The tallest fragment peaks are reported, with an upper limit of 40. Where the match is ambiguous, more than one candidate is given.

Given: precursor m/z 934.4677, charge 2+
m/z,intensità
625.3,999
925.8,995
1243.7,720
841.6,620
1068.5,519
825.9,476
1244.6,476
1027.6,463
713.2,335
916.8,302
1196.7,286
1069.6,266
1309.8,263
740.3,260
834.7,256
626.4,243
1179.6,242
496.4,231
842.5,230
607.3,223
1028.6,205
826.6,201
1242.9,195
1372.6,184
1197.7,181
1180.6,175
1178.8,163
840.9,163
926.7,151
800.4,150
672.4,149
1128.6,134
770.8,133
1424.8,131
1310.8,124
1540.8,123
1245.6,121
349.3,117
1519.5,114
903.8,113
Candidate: SLQDDIQKVTDEFTTK
Estimated probability: 0.99
Not ruled out: nothing close
Chemical formula: C80H130N20O31
Theoretical neutral mass: 1866.9211 Da
Explained intensity: 81%
Bonds covered: 11 of 15
From protein: Ribosome-recycling factor (frr, B1XJ13)
Position in protein: 152-167
Fragment assignments: 349.3 = y3; 496.4 = y4; 607.3 = y5-H2O; 625.3 = y5; 626.4 = y5 M+1; 672.4 = b6; 713.2 = y12^2+; 740.3 = y6; 770.8 = y13^2+; 800.4 = b7; 834.7 = y14^2+; 841.6 = y7; 842.5 = y7 M+1; 925.8 = parent-H2O^2+; 1027.6 = b9; 1028.6 = b9 M+1; 1068.5 = y9; 1069.6 = y9 M+1; 1128.6 = b10; 1179.6 = y10-NH3; 1180.6 = y10-NH3 M+1; 1196.7 = y10; 1197.7 = y10 M+1; 1243.7 = b11; 1244.6 = b11 M+1; 1309.8 = y11; 1310.8 = y11 M+1; 1372.6 = b12; 1424.8 = y12

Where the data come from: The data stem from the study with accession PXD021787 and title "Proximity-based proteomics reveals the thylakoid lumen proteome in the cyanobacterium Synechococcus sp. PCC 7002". The study covers Synechococcus sp. and Picosynechococcus sp. PCC 7002. Sample conditions: strain: PCC 7002; material: cells; medium: A+ medium, 37 °C, continuous light; treatment: biotin-phenol 2.5 mM 30 min then H2O2 10 mM 1 min (APEX2 labelling); extract: streptavidin enrichment of biotinylated proteins, on-bead trypsin digest. Protein digestion was performed with trypsin. MS instrument: Q Exactive HF-X. Fragments were measured at unit resolution, so match them within 0.5 m/z.